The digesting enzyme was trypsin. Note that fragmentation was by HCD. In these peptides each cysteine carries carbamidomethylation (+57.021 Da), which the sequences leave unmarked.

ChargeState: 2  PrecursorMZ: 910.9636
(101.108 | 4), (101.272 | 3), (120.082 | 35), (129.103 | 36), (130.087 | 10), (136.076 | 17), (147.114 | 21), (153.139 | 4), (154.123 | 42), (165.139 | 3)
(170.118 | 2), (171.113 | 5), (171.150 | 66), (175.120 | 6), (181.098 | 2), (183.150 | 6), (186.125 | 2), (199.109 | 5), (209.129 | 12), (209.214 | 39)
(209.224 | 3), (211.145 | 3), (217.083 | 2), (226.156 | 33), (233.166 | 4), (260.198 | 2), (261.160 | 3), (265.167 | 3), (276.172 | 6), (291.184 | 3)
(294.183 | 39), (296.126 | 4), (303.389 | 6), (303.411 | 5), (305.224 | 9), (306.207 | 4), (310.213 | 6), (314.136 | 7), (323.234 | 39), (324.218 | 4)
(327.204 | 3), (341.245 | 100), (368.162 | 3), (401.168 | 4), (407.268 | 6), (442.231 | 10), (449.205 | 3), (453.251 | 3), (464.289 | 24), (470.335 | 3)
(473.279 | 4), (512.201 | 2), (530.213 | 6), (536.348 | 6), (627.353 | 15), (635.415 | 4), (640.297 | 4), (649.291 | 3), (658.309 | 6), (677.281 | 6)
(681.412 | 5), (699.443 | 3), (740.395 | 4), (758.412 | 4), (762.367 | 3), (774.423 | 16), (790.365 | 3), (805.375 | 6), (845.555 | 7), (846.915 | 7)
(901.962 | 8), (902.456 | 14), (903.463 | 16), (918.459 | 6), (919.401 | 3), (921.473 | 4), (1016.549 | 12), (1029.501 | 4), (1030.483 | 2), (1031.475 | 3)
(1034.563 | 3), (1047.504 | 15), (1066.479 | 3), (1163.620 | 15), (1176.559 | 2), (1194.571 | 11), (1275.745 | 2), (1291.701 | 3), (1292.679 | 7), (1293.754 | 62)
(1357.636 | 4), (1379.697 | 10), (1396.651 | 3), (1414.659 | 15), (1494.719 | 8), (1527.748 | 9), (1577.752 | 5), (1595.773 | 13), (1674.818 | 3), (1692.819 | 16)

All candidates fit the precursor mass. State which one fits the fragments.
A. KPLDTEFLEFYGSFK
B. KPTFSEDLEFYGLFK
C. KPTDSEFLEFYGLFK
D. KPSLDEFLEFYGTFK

Candidate C: KPTDSEFLEFYGLFK.

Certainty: 0.99
What each peak is:
y2	294.183
y1-H2O	129.103
Imm-F	120.082
b2	226.156
y4	464.289
y1	147.114
Imm-Y	136.076
y6	774.423
y14	1692.819
y7	903.463
b12	1414.659
b9	1047.504
y5	627.353
y9	1163.620
parent-NH3++	902.456
y13	1595.773
y8	1016.549
b2-NH3	209.129
b10	1194.571
y11	1379.697
y1-NH3	130.087
b4	442.231
b13	1527.748
y12	1494.719
parent-H2O++	901.962
y14++	846.915
PTD internal	314.136
PTDSEF internal	677.281
b8	918.459
y2-H2O	276.172
b6	658.309
y3	407.268
b7	805.375
PTDSE internal	530.213
PT internal	199.109
GL internal	171.113
y13-H2O	1577.752
FL-CO internal	233.166
b11	1357.636
PTD-H2O internal	296.126
PTDS internal	401.168
a1	101.108
b6-H2O	640.297
b9-H2O	1029.501
FYG internal	368.162
b14	1674.818
FL internal	261.160
b3	327.204
b12-H2O	1396.651
b9-NH3	1030.483
TD internal	217.083
PT-H2O internal	181.098
b10-H2O	1176.559